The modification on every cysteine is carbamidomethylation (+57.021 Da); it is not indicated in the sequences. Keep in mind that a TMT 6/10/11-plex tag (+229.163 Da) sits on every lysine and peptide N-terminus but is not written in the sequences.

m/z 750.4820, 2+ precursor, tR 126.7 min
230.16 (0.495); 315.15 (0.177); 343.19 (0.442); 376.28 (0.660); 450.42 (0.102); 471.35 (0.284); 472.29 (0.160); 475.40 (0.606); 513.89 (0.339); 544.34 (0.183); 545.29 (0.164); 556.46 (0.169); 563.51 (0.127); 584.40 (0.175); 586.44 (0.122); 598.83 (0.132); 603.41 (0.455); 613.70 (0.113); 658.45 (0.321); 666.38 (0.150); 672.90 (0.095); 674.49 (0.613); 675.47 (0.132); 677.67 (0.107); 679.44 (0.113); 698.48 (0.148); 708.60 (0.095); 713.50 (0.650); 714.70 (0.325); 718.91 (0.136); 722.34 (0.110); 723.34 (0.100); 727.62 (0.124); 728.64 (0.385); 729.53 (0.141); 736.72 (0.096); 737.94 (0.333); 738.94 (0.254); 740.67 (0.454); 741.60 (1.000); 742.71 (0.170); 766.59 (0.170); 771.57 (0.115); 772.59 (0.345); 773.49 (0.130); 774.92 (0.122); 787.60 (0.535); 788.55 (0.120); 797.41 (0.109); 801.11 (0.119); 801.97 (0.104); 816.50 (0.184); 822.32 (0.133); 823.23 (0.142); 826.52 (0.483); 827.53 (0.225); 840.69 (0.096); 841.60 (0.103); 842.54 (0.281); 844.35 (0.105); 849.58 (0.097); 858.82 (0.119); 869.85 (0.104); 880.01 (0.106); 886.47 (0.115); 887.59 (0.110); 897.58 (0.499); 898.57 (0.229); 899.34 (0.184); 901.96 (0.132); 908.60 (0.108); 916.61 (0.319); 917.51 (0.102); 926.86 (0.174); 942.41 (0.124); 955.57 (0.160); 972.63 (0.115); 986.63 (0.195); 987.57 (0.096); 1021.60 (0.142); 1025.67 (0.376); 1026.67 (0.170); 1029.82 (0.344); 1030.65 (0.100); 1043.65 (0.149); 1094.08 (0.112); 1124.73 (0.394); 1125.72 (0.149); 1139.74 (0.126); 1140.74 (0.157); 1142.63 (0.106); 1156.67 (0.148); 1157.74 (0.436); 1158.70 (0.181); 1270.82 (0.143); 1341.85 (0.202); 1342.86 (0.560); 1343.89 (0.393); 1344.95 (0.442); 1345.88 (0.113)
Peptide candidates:
* IQLELAQVK (prob. 99%)
Modified residues: only the fixed ones; Error: +0.4 ppm; Intensity explained: 46%; Bond coverage: 8 of 8; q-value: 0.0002; From protein: Putative uncharacterized protein MYH16 (MYH16, Q9H6N6); Protein's organism: Homo sapiens; Measured neutral mass: 1498.949 Da; Order taken from the database: none
Peak assignments:
376.28  y1
475.40  y2
603.41  y3
674.49  y4
787.60  y5
916.61  y6
1029.82  y7
1157.74  y8
343.19  b1
471.35  b2
584.40  b3
713.50  b4
826.52  b5
897.58  b6
1025.67  b7
1124.73  b8
586.44  y3-NH3
1139.74  y8-H2O
1140.74  y8-NH3
556.46  a3
741.60  parent-H2O++
675.47  y4 M+1
714.70  b4 M+1
788.55  y5 M+1
827.53  b5 M+1
917.51  y6 M+1
1026.67  b7 M+1
1030.65  y7 M+1
1125.72  b8 M+1
1158.70  y8 M+1

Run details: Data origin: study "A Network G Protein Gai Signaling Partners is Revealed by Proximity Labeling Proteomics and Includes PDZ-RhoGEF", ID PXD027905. The sample was taken from Homo sapiens. Enzyme: trypsin. Spectra were acquired by CID fragmentation; the instrument was Orbitrap Fusion. The fragment scans are low resolution (about ±0.5 m/z).